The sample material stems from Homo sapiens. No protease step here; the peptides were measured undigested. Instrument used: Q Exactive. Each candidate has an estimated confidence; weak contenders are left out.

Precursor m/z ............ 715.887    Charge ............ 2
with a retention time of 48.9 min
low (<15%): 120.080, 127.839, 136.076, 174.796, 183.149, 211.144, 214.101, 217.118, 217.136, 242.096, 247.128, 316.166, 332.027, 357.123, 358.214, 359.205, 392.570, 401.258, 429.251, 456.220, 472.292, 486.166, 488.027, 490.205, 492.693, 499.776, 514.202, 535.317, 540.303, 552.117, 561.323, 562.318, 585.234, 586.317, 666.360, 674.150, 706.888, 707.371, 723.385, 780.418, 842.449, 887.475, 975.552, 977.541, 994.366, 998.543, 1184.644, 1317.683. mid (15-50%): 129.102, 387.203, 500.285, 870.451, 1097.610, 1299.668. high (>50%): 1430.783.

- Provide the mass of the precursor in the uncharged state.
  From (m/z − 1.00728) × 2 we get 1429.759 Da.

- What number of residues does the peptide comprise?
  13 amino acid residues.

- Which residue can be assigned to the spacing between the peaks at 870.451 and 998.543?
  With a residue mass of 128.095, lysine (K) matches the gap of 128.092.

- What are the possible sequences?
  SPRDPLGFKVSDL
Posterior probability: 0.99

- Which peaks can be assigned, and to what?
  * 120.080 = imm F
* 247.128 = y(2)+
* 456.220 = b(4)+
* 499.776 = b(9)++
* 540.303 = b(10)-H2O++
* 561.323 = y(5)+
* 666.360 = b(6)+
* 706.888 = precursor-H2O++
* 707.371 = precursor-NH3++
* 723.385 = b(7)+
* 842.449 = a(8)+
* 870.451 = b(8)+
* 975.552 = y(9)+
* 998.543 = b(9)+
* 1097.610 = b(10)+
* 1184.644 = b(11)+
* 1299.668 = b(12)+